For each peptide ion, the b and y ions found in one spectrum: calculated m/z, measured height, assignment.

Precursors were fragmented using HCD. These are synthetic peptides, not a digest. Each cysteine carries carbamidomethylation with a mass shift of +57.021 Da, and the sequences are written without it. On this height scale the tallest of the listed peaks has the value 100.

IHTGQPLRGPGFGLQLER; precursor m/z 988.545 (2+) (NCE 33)
175.119 95 y_1
251.150 100 b_2
352.198 27 b_3
417.246 6 y_3
537.278 35 b_5
545.304 9 y_4
659.854 6 b_13^2
715.410 8 y_6
720.410 10 y_13^2
780.426 20 b_15^2
812.950 13 y_15^2
836.968 9 b_16^2
863.473 19 y_16^2
901.489 15 b_17^2
903.516 27 b_8
932.003 8 y_17^2
960.537 9 b_9
1016.552 23 y_9
1073.574 64 y_10
1261.680 7 b_12
1318.702 9 b_13
1559.844 8 b_15
1801.971 26 b_17

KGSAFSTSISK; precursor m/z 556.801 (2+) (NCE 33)
147.113 44 y_1
186.124 13 b_2
234.145 100 y_2
273.156 4 b_3
344.193 8 b_4
347.229 12 y_3
434.261 19 y_4
483.748 2 b_10^2
491.261 15 b_5
535.309 15 y_5
578.293 11 b_6
622.341 35 y_6
679.341 10 b_7
766.373 42 b_8
769.409 30 y_7
840.446 17 y_8
879.457 27 b_9
927.478 31 y_9
966.489 22 b_10
984.500 94 y_10

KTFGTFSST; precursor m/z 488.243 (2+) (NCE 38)
120.066 100 y_1
207.098 40 y_2
230.150 10 b_2
294.130 2 y_3
377.218 6 b_3
434.240 5 b_4
535.287 23 b_5
682.356 9 b_6
769.388 4 b_7
856.420 1 b_8

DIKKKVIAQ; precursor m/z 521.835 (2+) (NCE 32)
147.076 100 y_1
218.114 57 y_2
229.118 6 b_2
331.198 5 y_3
357.213 1 b_3
407.779 46 y_7^2
413.281 8 b_7^2
430.266 2 y_4
448.800 22 b_8^2
464.321 50 y_8^2
485.308 5 b_4
558.361 16 y_5
613.403 5 b_5
686.456 39 y_6
712.472 14 b_6
814.551 29 y_7
825.556 21 b_7
896.593 21 b_8

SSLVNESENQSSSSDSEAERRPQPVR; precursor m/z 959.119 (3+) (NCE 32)
175.071 6 b_2
175.119 19 y_1
288.155 42 b_3
376.730 5 y_6^2
387.224 12 b_4
454.780 18 y_7^2
501.267 4 b_5
554.820 14 y_9^2
596.352 10 y_5
630.309 5 b_6
662.858 68 y_11^2
850.919 3 y_15^2
894.435 8 y_16^2
958.464 5 y_17^2
960.427 100 b_9
1015.486 10 y_18^2
1080.007 6 y_19^2
1088.485 4 b_10
1123.523 29 y_20^2
1140.502 5 b_21^2
1188.045 13 y_21^2
1189.029 16 b_22^2
1245.066 35 y_22^2
1294.600 12 y_23^2
1551.641 5 b_15

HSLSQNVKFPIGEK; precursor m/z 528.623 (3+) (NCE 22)
147.113 11 y_1
225.098 22 b_2
521.277 22 b_9^2
543.314 22 y_5
623.843 11 y_11^2
667.316 33 b_6
680.385 67 y_12^2
690.382 33 y_6
719.378 33 b_13^2
723.901 100 y_13^2
766.384 33 b_7
818.477 33 y_7

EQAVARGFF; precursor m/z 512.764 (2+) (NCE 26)
166.086 24 y_1
258.108 17 b_2
313.155 3 y_2
329.146 7 b_3
348.695 4 y_6^2
370.176 1 y_3
384.214 3 y_7^2
428.214 1 b_4
448.243 1 y_8^2
526.277 14 y_4
597.314 99 y_5
655.352 2 b_6
696.383 46 y_6
767.420 100 y_7
859.442 4 b_8

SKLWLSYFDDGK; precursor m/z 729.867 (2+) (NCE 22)
147.113 4 y_1
204.134 42 y_2
216.134 100 b_2
319.161 32 y_3
329.218 50 b_3
434.188 10 y_4
515.298 42 b_4
581.257 16 y_5
622.303 4 y_10^2
628.382 51 b_5
686.351 8 y_11^2
715.414 11 b_6
744.320 23 y_6
831.352 85 y_7
878.477 8 b_7
944.436 73 y_8
1025.546 4 b_8
1130.515 92 y_9
1140.572 21 b_9
1243.599 90 y_10
1255.599 31 b_10
1312.621 3 b_11

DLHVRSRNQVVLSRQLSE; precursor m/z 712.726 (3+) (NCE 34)
148.060 100 y_1
235.092 100 y_2
366.177 83 b_3
432.744 50 b_7^2
489.765 50 b_8^2
553.794 33 b_9^2
603.329 17 b_10^2
652.863 17 b_11^2
709.405 33 b_12^2
719.368 50 y_6
752.921 17 b_13^2
758.416 33 y_13^2
832.452 50 y_7
931.521 67 y_8
1030.589 17 y_9

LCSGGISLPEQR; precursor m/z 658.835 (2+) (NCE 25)
175.119 4 y_1
274.122 66 b_2
303.178 8 y_2
361.154 10 b_3
418.175 3 b_4
432.220 3 y_3
475.197 15 b_5
522.278 2 y_10^2
529.273 100 y_4
588.281 17 b_6
602.293 20 y_11^2
642.357 21 y_5
675.313 8 b_7
729.389 84 y_6
788.397 11 b_8
842.473 11 y_7
899.495 13 y_8
956.516 25 y_9
1043.548 99 y_10
1203.579 2 y_11

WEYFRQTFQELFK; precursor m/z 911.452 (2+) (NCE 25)
147.113 37 y_1
294.181 87 y_2
316.129 19 b_2
407.265 38 y_3
479.193 6 b_3
536.308 15 y_4
579.772 3 b_8^2
643.801 18 b_9^2
664.366 12 y_5
708.323 100 b_10^2
753.891 58 y_11^2
764.865 49 b_11^2
782.362 11 b_5
811.435 10 y_6
818.412 6 y_12^2
838.399 27 b_12^2
910.421 10 b_6
1011.468 8 b_7
1040.541 10 y_8
1158.537 13 b_8
1196.642 4 y_9
1286.595 17 b_9
1415.638 43 b_10
1506.774 3 y_11
1528.722 61 b_11
1675.790 39 b_12

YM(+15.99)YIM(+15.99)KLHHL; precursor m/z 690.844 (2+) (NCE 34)
132.102 2 y_1
269.161 100 y_2
311.106 94 b_2
397.721 5 y_6^2
406.220 51 y_3
454.263 6 y_7^2
474.169 33 b_3
519.304 14 y_4
535.794 9 y_8^2
587.253 8 b_4
609.312 7 y_9^2
625.296 2 b_9^2
647.399 21 y_5
794.434 27 y_6
907.518 18 y_7
975.468 4 b_7
1070.582 29 y_8
1112.527 8 b_8

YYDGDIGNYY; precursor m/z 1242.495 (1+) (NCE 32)
182.081 7 y_1
327.134 86 b_2
345.145 30 y_2
442.161 56 b_3
459.187 3 y_3
499.182 31 b_4
516.209 4 y_4
614.209 100 b_5
629.293 4 y_5
727.293 12 b_6
784.315 11 b_7
898.358 9 b_8
1061.421 5 b_9

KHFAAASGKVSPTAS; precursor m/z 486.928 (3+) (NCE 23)
106.050 36 y_1
177.087 35 y_2
266.161 4 b_2
278.156 2 b_5^2
313.674 10 b_6^2
357.190 5 b_7^2
375.187 6 y_4
413.230 6 b_3
449.748 2 b_9^2
462.219 1 y_5
484.267 3 b_4
499.283 2 b_10^2
542.799 13 b_11^2
555.304 5 b_5
591.325 3 b_12^2
626.341 7 b_6
641.849 100 b_13^2
665.841 2 y_14^2
677.367 84 b_14^2
713.373 2 b_7
746.404 3 y_8
833.436 4 y_9